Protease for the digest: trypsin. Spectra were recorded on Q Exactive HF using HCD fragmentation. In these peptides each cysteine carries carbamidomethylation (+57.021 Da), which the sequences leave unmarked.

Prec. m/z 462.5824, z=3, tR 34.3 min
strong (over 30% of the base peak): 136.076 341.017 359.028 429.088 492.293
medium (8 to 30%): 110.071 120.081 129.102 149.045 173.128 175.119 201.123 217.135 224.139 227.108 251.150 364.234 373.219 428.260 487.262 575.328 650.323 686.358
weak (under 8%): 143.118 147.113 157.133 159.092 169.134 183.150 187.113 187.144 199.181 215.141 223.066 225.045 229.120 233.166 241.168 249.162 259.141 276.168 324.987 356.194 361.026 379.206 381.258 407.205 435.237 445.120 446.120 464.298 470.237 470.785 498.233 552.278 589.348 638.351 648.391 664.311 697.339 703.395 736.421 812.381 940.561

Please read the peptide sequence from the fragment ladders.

The precursor at m/z 462.5824, charge 3+, has a neutral mass of 1384.725 Da.

y series (read from the C-terminus; start 19.018, water plus a proton):
y1 175.119: +156.101 = R
y2 276.168: +101.049 = T
y3 373.219: +97.051 = P
y4 487.262: +114.043 = N
y5 650.323: +163.061 = Y
Taking the last y ion from MH+ leaves 735.41 = an unread stretch

The b series is read from the N-terminus and starts from a proton (1.007):
b2 251.150: +250.143 = tentatively H + L/I, order unknown
b3 364.234: +113.084 = L/I
b4 492.293: +128.059 = Q
b5 589.348: +97.055 = P
b6 736.421: +147.073 = F

What the steps support is {250.143}LQPFYNPTR; they leave the rest open. Leu and Ile weigh the same, so both are written L.

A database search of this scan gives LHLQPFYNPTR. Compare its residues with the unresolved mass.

The gap of 250.143 is LH, calculated 250.143.
The whole peptide comes to 1384.725 Da, against 1384.725 measured.

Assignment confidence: confident
Fragment ions:
110.071	immonium H
120.081	immonium F
136.076	immonium Y
175.119	y1
187.113	y3++
251.150	b2
259.141	y2-NH3
276.168	y2
356.194	y3-NH3
364.234	b3
373.219	y3
379.206	internal HLQ
464.298	a4
470.237	y4-NH3
487.262	y4
492.293	b4
589.348	b5
650.323	y5
736.421	b6